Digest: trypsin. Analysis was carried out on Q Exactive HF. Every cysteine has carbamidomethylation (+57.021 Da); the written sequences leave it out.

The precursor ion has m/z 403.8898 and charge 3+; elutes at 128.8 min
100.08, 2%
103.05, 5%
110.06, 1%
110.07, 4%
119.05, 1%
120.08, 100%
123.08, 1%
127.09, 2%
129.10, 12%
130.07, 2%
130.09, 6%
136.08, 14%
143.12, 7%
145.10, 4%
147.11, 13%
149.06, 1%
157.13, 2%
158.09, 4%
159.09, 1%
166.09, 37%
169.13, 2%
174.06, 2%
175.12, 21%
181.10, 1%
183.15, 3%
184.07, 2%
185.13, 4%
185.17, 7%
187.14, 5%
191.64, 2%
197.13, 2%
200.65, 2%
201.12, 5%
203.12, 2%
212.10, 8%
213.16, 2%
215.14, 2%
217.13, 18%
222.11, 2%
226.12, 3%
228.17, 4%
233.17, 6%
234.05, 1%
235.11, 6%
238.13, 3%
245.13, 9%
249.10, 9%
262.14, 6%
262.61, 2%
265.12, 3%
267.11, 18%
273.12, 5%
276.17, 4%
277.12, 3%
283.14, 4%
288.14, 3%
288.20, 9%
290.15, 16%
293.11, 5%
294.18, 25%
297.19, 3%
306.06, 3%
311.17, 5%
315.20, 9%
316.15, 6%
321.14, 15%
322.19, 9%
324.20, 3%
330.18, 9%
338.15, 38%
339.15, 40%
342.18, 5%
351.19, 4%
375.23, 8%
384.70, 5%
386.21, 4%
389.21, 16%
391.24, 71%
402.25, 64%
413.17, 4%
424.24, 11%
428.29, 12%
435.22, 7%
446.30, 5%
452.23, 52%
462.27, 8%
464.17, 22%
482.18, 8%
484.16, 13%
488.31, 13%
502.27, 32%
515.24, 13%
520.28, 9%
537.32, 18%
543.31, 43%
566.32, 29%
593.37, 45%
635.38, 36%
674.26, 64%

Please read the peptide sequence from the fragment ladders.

Since the precursor at m/z 403.8898 has charge 3+, its neutral mass is 1208.648 Da.

y series, C-terminal end first, starting from the mass of water plus a proton (19.018):
y1 147.11: +128.09 = K
y2 294.18: +147.07 = F
y3 391.24: +97.06 = P
y4 520.28: +129.04 = E
Whole peptide (MH+) minus the last y ion: 689.37 = an unassigned stretch

The b series goes from the N-terminus, and its starting value is a proton (1.007):
b2 228.17: +227.16 = a gap (could be K + V, in either order)
b3 315.20: +87.03 = S
b4 428.29: +113.09 = L/I
b5 543.31: +115.02 = D

Across the two ladders, b 543.31 to the complement of y 520.28: 147.07 = F

Result: {227.16}SLDFEPFK, incomplete where a mass is shown. Leu and Ile weigh the same, so both are written L.

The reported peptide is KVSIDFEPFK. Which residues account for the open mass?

227.16 Da is KV, whose residues add up to 227.163.
Calculated mass 1208.644 Da; observed 1208.648 Da.

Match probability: 0.99
Assigned peaks: F immonium at 120.08; y1-H2O at 129.10; y1-NH3 at 130.09; y1 at 147.11; b2 at 228.17; y2-H2O at 276.17; y2 at 294.18; b3-H2O at 297.19; b3 at 315.20; internal SID at 316.15; y3 at 391.24; b4 at 428.29; y4-H2O at 502.27; y4 at 520.28; b5 at 543.31